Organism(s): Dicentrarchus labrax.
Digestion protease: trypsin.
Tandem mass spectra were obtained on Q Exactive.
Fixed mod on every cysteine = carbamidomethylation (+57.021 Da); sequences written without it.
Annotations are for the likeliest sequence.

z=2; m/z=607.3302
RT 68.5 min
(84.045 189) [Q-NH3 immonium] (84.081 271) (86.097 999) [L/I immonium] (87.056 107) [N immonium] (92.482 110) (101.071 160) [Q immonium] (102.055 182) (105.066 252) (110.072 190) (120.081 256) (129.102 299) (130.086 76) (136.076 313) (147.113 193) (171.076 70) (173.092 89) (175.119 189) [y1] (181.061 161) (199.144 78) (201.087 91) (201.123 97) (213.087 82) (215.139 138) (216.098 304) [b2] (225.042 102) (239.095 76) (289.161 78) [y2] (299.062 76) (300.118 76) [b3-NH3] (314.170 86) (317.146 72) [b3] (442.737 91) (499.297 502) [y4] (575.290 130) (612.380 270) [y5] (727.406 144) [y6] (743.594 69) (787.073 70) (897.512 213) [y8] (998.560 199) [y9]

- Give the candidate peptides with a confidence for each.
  {"SQTGLDIPLNR": "99%"}

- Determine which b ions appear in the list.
  b2 and b3.

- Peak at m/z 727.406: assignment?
  m/z 727.406 represents y6, namely the last 6 residues (DIPLNR), charge 1+.

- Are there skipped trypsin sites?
  No site was missed.